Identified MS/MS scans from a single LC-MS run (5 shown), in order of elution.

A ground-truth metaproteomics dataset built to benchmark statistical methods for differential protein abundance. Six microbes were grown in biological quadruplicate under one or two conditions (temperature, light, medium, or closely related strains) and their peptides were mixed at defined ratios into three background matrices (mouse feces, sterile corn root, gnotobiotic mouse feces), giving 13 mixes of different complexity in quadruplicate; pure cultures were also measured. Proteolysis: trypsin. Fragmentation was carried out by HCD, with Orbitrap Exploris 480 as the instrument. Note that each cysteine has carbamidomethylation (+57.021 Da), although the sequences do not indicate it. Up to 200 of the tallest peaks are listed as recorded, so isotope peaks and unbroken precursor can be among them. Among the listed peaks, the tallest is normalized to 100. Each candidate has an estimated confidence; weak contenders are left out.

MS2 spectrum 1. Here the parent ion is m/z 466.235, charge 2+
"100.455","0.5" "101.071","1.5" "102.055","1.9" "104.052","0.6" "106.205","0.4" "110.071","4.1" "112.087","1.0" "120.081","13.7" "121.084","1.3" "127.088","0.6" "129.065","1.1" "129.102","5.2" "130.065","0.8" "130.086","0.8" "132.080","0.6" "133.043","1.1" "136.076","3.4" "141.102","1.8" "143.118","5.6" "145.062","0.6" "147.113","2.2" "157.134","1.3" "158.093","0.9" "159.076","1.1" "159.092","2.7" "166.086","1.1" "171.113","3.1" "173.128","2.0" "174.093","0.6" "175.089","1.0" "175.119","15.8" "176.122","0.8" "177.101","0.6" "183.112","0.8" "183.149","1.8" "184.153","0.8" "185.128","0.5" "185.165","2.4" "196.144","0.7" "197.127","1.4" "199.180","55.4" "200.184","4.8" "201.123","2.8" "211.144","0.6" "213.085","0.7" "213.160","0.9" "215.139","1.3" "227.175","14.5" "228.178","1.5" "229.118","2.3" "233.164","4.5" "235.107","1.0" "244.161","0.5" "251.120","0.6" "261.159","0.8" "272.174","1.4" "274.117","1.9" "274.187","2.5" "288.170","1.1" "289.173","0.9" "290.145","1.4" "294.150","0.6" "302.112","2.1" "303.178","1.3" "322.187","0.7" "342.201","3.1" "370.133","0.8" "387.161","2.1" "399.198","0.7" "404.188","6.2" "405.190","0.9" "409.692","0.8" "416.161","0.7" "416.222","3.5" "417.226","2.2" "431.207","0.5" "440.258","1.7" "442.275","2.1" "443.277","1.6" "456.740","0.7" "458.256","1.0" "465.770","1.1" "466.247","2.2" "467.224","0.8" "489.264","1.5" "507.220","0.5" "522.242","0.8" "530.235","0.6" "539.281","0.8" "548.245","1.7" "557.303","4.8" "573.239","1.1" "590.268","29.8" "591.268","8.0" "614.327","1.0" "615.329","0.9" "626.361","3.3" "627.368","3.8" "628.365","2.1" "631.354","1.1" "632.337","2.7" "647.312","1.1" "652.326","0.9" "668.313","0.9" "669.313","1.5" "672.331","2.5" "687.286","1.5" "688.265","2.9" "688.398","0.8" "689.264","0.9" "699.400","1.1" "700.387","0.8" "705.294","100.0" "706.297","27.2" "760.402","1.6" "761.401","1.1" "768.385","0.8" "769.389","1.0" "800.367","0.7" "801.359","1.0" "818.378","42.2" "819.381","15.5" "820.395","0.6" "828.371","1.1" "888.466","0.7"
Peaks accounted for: {"175.119": "y1 +R", "290.145": "y2 +D", "404.188": "y3 +N", "590.268": "y4 +W", "705.294": "y5 +D", "818.378": "y6 +L", "409.692": "y6^2+", "227.175": "b2 +IL", "342.201": "b3 +D", "158.093": "y1-NH3", "387.161": "y3-NH3", "573.239": "y4-NH3", "687.286": "y5-H2O", "688.265": "y5-NH3", "800.367": "y6-H2O", "801.359": "y6-NH3", "199.180": "a2", "201.123": "int. LD-CO", "229.118": "int. LD", "274.117": "int. DW-CO", "302.112": "int. DW", "112.087": "imm R-NH3", "159.092": "imm W", "176.122": "y1 isotope", "200.184": "a2 isotope", "228.178": "b2 isotope", "405.190": "y3 isotope", "591.268": "y4 isotope", "689.264": "y5-NH3 isotope", "706.297": "y5 isotope", "819.381": "y6 isotope"}
What it could be:
* ILDWNDR - 98%
Backbone bonds with an ion: 6 of 6

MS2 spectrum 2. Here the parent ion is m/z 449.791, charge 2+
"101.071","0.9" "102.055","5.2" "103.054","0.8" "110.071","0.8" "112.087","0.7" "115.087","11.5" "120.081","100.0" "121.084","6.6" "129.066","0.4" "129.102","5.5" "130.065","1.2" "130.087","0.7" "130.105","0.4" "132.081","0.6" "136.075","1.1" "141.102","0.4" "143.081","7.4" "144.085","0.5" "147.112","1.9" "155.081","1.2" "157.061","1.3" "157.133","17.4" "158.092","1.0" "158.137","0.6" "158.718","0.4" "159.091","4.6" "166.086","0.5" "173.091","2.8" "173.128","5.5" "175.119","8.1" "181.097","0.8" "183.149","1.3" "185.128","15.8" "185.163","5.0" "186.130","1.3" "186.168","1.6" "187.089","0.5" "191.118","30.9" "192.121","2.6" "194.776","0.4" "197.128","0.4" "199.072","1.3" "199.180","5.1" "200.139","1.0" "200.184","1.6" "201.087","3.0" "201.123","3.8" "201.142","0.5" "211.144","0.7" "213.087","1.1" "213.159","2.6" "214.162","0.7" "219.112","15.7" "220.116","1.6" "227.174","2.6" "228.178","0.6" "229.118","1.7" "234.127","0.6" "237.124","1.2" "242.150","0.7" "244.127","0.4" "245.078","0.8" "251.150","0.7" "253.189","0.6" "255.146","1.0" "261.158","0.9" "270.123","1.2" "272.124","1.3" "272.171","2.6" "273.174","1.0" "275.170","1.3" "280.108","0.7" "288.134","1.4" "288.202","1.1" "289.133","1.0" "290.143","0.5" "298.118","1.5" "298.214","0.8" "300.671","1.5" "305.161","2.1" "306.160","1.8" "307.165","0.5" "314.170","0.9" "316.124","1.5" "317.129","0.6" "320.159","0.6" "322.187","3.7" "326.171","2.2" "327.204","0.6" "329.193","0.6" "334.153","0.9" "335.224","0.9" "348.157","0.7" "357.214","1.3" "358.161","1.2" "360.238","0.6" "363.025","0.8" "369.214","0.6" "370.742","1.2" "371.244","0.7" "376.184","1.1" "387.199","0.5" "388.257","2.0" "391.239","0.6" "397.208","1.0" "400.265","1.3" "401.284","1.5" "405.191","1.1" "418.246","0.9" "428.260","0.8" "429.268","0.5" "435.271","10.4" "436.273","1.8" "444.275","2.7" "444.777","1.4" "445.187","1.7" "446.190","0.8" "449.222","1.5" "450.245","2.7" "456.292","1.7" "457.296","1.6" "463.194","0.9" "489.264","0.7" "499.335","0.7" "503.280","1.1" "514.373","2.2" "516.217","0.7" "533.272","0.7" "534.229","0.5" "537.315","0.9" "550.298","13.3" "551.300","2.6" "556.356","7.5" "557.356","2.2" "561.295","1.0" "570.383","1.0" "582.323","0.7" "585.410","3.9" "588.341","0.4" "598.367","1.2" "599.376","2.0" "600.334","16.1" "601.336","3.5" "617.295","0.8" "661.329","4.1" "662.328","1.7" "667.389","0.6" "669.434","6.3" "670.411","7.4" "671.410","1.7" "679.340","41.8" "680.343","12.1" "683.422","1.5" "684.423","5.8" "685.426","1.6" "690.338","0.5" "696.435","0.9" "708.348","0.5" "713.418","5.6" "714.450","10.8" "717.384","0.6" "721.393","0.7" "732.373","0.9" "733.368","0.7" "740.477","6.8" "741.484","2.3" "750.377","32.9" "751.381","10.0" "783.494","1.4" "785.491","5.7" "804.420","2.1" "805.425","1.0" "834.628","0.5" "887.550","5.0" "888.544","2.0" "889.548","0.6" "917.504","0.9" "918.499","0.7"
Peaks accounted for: {"175.119": "y1 +R", "288.202": "y2 +L", "401.284": "y3 +L", "514.373": "y4 +L", "585.410": "y5 +A", "714.450": "y6 +E", "785.491": "y7 +A", "185.128": "b2 +LA", "314.170": "b3 +E", "158.092": "y1-NH3", "696.435": "y6-H2O", "157.133": "a2", "102.055": "imm E", "112.087": "imm R-NH3", "158.137": "a2 isotope", "186.130": "b2 isotope"}
What it could be:
* LAEALLLR - 85%
Backbone bonds with an ion: 7 of 7
Further peaks fit a co-eluting peptide: AAEWFALGVKPR (3+), giving b2 143.081, b3 272.124, y2 272.171, y3 400.265, y4 499.335, y5 556.356, y7 740.477, y8 887.550

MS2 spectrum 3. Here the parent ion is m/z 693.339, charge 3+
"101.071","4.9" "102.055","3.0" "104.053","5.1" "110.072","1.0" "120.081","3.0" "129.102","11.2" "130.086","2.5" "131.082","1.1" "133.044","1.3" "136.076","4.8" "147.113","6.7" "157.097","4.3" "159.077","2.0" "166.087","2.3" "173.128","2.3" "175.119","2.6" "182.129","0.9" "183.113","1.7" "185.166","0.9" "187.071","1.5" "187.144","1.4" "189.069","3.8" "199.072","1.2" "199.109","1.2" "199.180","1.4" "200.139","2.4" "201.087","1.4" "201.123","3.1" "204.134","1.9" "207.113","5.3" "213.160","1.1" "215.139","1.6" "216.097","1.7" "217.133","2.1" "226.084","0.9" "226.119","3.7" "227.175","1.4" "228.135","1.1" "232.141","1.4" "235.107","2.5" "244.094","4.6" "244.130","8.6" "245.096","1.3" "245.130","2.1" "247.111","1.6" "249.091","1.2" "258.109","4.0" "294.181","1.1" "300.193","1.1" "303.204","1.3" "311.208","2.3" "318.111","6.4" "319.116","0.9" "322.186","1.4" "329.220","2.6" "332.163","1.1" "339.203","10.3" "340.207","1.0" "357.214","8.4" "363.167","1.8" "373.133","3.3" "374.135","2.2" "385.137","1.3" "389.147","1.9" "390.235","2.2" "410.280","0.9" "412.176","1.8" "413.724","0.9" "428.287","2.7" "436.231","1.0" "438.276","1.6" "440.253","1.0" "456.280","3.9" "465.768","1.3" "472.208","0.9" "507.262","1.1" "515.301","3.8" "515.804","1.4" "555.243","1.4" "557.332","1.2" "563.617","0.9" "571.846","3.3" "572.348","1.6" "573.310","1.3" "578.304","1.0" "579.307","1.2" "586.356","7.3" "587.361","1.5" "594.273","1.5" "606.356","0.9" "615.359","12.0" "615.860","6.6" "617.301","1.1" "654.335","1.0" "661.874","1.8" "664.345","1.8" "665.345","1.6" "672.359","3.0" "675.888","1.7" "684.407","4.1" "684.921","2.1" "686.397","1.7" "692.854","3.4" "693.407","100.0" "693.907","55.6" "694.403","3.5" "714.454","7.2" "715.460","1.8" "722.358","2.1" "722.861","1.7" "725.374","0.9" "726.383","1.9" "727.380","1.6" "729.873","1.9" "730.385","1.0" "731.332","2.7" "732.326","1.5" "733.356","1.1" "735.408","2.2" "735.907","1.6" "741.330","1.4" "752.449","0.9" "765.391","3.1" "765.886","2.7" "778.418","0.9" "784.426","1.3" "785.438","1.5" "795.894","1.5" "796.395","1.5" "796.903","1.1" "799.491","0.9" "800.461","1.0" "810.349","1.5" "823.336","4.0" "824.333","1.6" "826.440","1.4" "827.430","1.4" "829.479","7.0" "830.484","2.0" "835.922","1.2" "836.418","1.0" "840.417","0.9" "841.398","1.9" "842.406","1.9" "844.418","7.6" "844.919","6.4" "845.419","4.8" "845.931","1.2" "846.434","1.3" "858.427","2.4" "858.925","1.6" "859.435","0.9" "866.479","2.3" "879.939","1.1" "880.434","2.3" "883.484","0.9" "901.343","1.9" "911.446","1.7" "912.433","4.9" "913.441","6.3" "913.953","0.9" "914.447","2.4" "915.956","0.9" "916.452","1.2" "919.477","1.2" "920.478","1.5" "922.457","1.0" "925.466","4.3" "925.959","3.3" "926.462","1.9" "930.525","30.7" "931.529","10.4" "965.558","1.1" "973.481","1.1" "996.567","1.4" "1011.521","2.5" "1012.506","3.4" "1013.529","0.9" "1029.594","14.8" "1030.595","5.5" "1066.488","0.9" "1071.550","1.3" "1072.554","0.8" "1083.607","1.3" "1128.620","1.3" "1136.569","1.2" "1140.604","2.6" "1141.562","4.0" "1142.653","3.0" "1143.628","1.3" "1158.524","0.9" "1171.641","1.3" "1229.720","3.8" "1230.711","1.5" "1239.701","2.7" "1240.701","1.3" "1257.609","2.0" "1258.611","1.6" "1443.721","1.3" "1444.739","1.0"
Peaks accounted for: {"175.119": "y1 +R", "752.449": "y6", "866.479": "y7 +N", "965.558": "y8 +V", "1128.620": "y9 +Y", "672.359": "y12^2+ +GSA", "729.873": "y13^2+ +D", "765.391": "y14^2+ +A", "858.427": "y15^2+ +W", "922.457": "y16^2+ +Q", "235.107": "b2 +AY", "363.167": "b3 +Q", "732.326": "b13^2+", "207.113": "a2", "101.071": "imm Q", "102.055": "imm E", "110.072": "imm H", "136.076": "imm Y", "765.886": "y14^2+ isotope", "858.925": "y15^2+ isotope"}
What it could be:
* AYQWADGSAYVNHVELVR - 90%
Backbone bonds with an ion: 11 of 17
Further peaks fit a co-eluting peptide: MGEAPFSVDANLLHSSSEGK (3+), giving y1 147.113, b2 189.069, y2 204.134, b3 318.111, b4 389.147, y6 594.273, y7 731.332, y8 844.418, y10 1071.550, y12 1257.609

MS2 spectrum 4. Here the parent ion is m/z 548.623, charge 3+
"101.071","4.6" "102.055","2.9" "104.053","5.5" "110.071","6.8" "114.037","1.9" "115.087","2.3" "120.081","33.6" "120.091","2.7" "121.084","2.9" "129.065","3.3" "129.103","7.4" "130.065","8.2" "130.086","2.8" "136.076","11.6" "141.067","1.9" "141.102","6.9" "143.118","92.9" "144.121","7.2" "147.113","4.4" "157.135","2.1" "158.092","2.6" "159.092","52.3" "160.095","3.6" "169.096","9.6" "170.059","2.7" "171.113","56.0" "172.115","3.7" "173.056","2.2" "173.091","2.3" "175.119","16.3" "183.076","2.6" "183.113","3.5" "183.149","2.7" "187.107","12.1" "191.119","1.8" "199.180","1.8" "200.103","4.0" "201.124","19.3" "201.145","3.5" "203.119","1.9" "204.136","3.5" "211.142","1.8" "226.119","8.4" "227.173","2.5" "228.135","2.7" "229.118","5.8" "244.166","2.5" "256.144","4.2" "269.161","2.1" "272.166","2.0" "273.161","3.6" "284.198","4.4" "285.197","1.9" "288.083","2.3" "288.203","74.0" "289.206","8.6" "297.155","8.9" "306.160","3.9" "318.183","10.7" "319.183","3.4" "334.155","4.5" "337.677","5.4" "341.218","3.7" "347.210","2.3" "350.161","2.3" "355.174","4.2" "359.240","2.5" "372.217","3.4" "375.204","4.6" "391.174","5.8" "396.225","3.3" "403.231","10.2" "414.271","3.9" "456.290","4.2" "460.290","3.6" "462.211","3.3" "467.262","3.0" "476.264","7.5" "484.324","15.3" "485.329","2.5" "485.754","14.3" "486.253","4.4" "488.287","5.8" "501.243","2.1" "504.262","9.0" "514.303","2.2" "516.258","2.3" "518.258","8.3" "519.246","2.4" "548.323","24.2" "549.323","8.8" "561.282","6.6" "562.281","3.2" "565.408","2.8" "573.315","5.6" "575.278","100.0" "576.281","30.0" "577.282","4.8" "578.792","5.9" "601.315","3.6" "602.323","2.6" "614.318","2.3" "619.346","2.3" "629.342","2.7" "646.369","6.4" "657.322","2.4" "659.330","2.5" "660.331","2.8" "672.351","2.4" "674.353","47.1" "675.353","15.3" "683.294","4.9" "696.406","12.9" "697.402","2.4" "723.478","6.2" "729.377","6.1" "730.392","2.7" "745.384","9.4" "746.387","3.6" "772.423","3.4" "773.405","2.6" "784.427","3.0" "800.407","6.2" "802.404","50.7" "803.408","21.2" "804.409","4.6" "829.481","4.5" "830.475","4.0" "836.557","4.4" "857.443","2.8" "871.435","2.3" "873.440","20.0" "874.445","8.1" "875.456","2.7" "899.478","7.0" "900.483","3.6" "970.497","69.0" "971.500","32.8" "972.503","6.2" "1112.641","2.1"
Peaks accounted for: {"175.119": "y1 +R", "288.203": "y2 +I", "403.231": "y3 +D", "518.258": "y4 +D", "575.278": "y5 +G", "337.677": "y6^2+ +V", "745.384": "y7 +A", "802.404": "y8 +G", "873.440": "y9 +A", "485.754": "y10^2+ +P", "578.792": "y11^2+ +W", "171.113": "b2 +AV", "284.198": "b3 +I", "341.218": "b4 +G", "488.287": "b5 +F", "899.478": "b9", "158.092": "y1-NH3", "657.322": "y6-NH3", "143.118": "a2", "460.290": "a5", "101.071": "int. AG-CO", "129.065": "int. AG", "141.102": "int. PA-CO", "169.096": "int. PA", "173.056": "int. GD", "200.103": "int. AGA", "201.124": "int. DI-CO", "226.119": "int. PAG", "228.135": "int. GAV", "229.118": "int. DI", "288.083": "int. GDD", "297.155": "int. PAGA", "306.160": "int. FW-CO", "318.183": "int. IGF", "334.155": "int. FW", "355.174": "int. WPA", "391.174": "int. GFW", "396.225": "int. PAGAV", "504.262": "int. IGFW", "120.081": "imm F", "159.092": "imm W", "121.084": "imm F isotope", "144.121": "a2 isotope", "160.095": "imm W isotope", "172.115": "b2 isotope", "289.206": "y2 isotope", "319.183": "int. IGF isotope", "486.253": "y10^2+ isotope", "576.281": "y5 isotope", "577.282": "y5 2nd isotope", "746.387": "y7 isotope", "803.408": "y8 isotope", "804.409": "y8 2nd isotope", "874.445": "y9 isotope", "900.483": "b9 isotope"}
What it could be:
* AVIGFWPAGAVGDDIR - 99%
Backbone bonds with an ion: 14 of 15

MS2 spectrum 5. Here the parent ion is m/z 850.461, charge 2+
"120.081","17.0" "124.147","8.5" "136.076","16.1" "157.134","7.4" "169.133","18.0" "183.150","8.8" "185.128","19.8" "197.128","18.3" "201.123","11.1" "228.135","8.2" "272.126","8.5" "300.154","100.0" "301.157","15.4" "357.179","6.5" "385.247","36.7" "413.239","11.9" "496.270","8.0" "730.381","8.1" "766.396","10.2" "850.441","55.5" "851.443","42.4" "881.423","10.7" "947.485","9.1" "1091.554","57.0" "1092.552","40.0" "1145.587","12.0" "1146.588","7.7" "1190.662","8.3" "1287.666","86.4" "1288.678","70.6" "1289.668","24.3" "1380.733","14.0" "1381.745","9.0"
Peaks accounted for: {"766.396": "y6", "881.423": "y7 +D", "1091.554": "y9 +PI", "1287.666": "y11 +PV", "185.128": "b2 +LA", "300.154": "b3 +D", "413.239": "b4 +I", "157.134": "a2", "385.247": "a4", "169.133": "int. PV-CO", "197.128": "int. PV", "120.081": "imm F", "301.157": "b3 isotope", "1092.552": "y9 isotope", "1288.678": "y11 isotope"}
What it could be:
* LADIPVPIDMVDVFR - 90%
Backbone bonds with an ion: 6 of 14